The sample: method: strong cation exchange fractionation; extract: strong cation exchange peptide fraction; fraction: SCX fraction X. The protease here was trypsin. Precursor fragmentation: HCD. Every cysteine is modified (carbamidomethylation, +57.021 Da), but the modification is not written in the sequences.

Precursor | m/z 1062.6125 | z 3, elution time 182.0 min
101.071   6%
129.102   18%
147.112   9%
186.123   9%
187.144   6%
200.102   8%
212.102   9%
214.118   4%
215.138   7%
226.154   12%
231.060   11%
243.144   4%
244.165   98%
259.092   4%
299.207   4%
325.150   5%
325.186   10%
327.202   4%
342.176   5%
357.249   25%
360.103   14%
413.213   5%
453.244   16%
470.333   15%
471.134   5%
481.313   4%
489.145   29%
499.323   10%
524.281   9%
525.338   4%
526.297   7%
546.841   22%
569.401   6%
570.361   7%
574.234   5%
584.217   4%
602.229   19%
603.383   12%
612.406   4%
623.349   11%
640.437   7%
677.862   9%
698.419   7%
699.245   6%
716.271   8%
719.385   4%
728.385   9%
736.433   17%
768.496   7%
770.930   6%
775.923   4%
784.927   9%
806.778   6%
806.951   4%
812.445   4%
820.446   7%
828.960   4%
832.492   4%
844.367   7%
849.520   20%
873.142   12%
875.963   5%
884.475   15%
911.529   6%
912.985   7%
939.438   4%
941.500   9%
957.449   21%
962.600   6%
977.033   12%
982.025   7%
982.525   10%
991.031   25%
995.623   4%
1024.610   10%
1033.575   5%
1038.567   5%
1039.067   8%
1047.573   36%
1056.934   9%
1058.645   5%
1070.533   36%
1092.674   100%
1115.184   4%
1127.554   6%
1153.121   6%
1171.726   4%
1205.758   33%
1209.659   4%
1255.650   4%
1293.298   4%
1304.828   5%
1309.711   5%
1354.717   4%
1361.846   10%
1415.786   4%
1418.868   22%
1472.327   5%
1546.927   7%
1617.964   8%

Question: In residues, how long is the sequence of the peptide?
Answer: The peptide has 30 residues.

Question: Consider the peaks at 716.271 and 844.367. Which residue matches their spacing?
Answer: Observed difference: 128.096. Matching residue: lysine (K). Residue mass: 128.095.

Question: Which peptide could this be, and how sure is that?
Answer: N[+0.9840]DEELNKLLGKVTIAQGGVLPNIQAVLLPK
Estimated confidence: 99%

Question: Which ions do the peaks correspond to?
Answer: 147.11 y1 +K; 244.17 y2 +P; 357.25 y3 +L; 470.33 y4 +L; 569.40 y5 +V; 640.44 y6 +A; 768.50 y7 +Q; 995.62 y9 +NI; 1092.67 y10 +P; 546.84 y10^2; 1205.76 y11 +L; 603.38 y11^2; 1304.83 y12 +V; 1361.85 y13 +G; 1418.87 y14 +G; 1546.93 y15 +Q; 1617.96 y16 +A; 1058.65 y21^2; 1115.18 y22^2 +L; 1171.73 y23^2 +L; 231.06 b2 +N[+0.9840]D; 360.10 b3 +E; 489.15 b4 +E; 602.23 b5 +L; 716.27 b6 +N; 844.37 b7 +K; 957.45 b8 +L; 1070.53 b9 +L; 1127.55 b10 +G; 1255.65 b11 +K; 1354.72 b12 +V; 677.86 b12^2; 728.39 b13^2 +T; 784.93 b14^2 +I; 820.45 b15^2 +A; 884.48 b16^2 +Q; 912.99 b17^2 +G; 941.50 b18^2 +G; 991.03 b19^2 +V; 1047.57 b20^2 +L; 1153.12 b22^2 +PN; 1209.66 b23^2 +I; 129.10 y1-H2O; 226.15 y2-H2O; 471.13 b4-H2O; 584.22 b5-H2O; 699.25 b6-NH3; 939.44 b8-H2O; 719.39 b13-H2O^2; 775.92 b14-H2O^2; 875.96 b16-NH3^2; 982.03 b19-H2O^2; 982.53 b19-NH3^2; 1038.57 b20-H2O^2; 1039.07 b20-NH3^2; 574.23 a5; 1056.93 p-NH3^3; 186.12 GK internal; 187.14 TI-CO internal; 200.10 AQ internal; 212.10 PN internal; 214.12 GGV internal; 215.14 TI internal; 243.14 NK internal; 259.09 EE internal; 299.21 LGK internal; 325.19 LPN internal; 327.20 GGVL internal; 342.18 QGGV internal; 453.24 PNIQ internal; 524.28 PNIQA internal; 623.35 PNIQAV internal; 101.07 imm(Q)

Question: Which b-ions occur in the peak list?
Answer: b2, b3, b4, b5, b6, b7, b8, b9, b10, b11, b12, b13, b14, b15, b16, b17, b18, b19, b20, b22 and b23.

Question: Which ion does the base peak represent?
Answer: It is y10 at m/z 1092.674: the last 10 residues (PNIQAVLLPK), charge 1+.

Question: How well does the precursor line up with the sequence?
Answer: With a calculated m/z of 1062.6096, the error comes to +2.7 ppm.

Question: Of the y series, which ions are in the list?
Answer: y1, y2, y3, y4, y5, y6, y7, y9, y10, y11, y12, y13, y14, y15, y16, y21, y22 and y23.